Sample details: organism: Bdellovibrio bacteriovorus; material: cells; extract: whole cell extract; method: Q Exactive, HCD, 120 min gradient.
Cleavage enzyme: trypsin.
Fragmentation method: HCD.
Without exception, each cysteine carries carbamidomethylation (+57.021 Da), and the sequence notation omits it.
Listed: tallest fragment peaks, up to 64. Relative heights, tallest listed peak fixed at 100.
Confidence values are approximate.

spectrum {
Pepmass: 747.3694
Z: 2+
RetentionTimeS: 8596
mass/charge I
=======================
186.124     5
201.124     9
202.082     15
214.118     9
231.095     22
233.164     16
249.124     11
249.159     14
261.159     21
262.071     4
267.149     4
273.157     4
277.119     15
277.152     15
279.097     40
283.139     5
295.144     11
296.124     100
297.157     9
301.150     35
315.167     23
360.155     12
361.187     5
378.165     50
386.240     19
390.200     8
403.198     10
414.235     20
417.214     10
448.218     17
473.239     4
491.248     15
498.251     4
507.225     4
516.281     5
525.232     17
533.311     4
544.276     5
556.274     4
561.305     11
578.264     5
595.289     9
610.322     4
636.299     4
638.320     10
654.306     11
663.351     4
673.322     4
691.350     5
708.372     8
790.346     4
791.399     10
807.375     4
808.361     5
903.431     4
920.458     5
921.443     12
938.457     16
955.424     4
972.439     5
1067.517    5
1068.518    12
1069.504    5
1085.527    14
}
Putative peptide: ISNVFFTEFIYN
ID confidence: high, 99%
Also possible: none found
Molecular formula: C73H100N14O20
Share of listed intensity explained: 63%
Bond coverage: 8 of 11
Fragment assignments: [(201.124, "b2"), (279.097, "y2-NH3"), (283.139, "SNV-H2O internal"), (296.124, "y2"), (297.157, "b3-H2O"), (301.150, "SNV internal"), (315.167, "b3"), (360.155, "FTE-H2O internal"), (361.187, "NVF internal"), (378.165, "FTE internal"), (386.240, "a4"), (390.200, "EFI internal"), (414.235, "b4"), (448.218, "SNVF internal"), (491.248, "TEFI internal"), (525.232, "FFTE internal"), (533.311, "a5"), (544.276, "b5-NH3"), (556.274, "y4"), (561.305, "b5"), (691.350, "b6-NH3"), (708.372, "b6"), (791.399, "b7-H2O"), (920.458, "b8-H2O"), (921.443, "b8-NH3"), (938.457, "b8"), (1067.517, "b9-H2O"), (1068.518, "b9-NH3"), (1085.527, "b9")]